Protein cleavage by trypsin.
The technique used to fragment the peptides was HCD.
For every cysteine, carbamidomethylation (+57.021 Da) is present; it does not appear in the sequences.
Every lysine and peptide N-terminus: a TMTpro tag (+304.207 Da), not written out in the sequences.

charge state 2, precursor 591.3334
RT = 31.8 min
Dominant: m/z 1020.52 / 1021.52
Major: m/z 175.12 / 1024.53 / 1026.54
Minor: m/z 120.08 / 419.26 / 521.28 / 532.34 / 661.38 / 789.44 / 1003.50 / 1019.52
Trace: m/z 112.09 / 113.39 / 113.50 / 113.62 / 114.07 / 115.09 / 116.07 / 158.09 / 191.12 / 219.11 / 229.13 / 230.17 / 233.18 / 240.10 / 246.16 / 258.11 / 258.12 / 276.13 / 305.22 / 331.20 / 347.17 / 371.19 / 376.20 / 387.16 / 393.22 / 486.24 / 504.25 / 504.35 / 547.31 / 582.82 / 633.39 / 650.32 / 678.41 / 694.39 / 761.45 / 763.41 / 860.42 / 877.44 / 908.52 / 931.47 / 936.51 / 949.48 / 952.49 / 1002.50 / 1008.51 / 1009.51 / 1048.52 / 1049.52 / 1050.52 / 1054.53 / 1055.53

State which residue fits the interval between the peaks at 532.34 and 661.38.
The difference is 129.04, which corresponds to glutamate (E), residue mass 129.04.

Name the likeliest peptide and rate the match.
NLEQFAR (very high, 99%)

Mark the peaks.
175.12 y1 +R
246.16 y2 +A
393.22 y3 +F
521.28 y4 +Q
650.32 y5 +E
763.41 y6 +L
419.26 b1 +N
532.34 b2 +L
661.38 b3 +E
789.44 b4 +Q
936.51 b5 +F
158.09 y1-NH3
229.13 y2-NH3
376.20 y3-NH3
504.25 y4-NH3
504.35 a2
633.39 a3
908.52 a5
582.82 p-NH3^2
347.17 internal QFA
371.19 internal LEQ
112.09 imm R-NH3
120.08 imm F
305.22 cleaved tag

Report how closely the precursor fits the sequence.
Compared with the calculated m/z (591.3335), the error amounts to -0.2 ppm.